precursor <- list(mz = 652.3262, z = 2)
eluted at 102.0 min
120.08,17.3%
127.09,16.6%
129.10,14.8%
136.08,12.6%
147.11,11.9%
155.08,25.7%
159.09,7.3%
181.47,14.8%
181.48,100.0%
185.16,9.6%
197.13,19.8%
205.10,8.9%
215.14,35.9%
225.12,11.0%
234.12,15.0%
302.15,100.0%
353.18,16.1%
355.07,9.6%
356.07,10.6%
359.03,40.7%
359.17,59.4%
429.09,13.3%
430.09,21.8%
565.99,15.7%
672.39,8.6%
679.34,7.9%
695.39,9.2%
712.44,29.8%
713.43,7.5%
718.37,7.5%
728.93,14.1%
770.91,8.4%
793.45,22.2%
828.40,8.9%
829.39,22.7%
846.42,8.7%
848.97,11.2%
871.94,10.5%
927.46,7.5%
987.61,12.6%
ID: QFASQANVVGPW (70%)
Matched peaks: immonium F 120.08 | immonium W 159.09 | y1 205.10 | y2 302.15 | y3 359.17 | b8-H2O 828.40 | b8-NH3 829.39 | b8 846.42 | b9-H2O 927.46

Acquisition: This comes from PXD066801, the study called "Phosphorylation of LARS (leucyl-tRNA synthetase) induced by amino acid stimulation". Sample source (organism): Homo sapiens. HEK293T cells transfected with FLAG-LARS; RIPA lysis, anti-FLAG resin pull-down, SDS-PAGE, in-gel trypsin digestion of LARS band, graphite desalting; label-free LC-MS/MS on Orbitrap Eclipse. Sample details: strain: HEK293T; material: cells; genotype: overexpression of FLAG-tagged LARS; extract: anti-FLAG affinity purification, in-gel digest of LARS band. The peptides come from proteins digested with trypsin. Instrument: Orbitrap Eclipse.